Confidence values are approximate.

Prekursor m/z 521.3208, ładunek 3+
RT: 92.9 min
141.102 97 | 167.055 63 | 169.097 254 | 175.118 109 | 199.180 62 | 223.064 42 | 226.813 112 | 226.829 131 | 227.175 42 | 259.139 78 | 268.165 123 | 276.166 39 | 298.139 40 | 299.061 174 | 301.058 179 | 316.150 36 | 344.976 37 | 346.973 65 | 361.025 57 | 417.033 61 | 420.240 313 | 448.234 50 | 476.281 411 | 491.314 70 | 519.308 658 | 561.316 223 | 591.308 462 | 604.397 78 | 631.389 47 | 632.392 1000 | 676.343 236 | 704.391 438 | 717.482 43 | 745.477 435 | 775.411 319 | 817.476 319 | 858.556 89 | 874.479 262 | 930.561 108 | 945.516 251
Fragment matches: 175.118 (y1 +R) | 276.166 (y2 +T) | 476.281 (y4 +SI) | 591.308 (y5 +D) | 704.391 (y6 +L) | 817.476 (y7 +L) | 930.561 (y8 +I) | 420.240 (b1 +(+304.21)-D) | 519.308 (b2 +V) | 632.392 (b3 +I) | 745.477 (b4 +I) | 858.556 (b5 +L) | 259.139 (y2-NH3) | 491.314 (a2) | 604.397 (a3) | 717.482 (a4) | 199.180 (internal-II-CO) | 227.175 (internal-II) | 298.139 (internal-LDS-H2O) | 316.150 (internal-LDS)
Leading candidate: (+304.21)-DVIILLDSITR (secure, 99%)
Modifications: a TMTpro tag on the N-terminus
Elemental formula: C64[13C]7H125N15[15N]2O21
Precursor error: -0.4 ppm
Matched intensity: 63%
Observed mass: 1560.941 Da

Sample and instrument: Digestion was done with trypsin. Instrument: Orbitrap Fusion Lumos.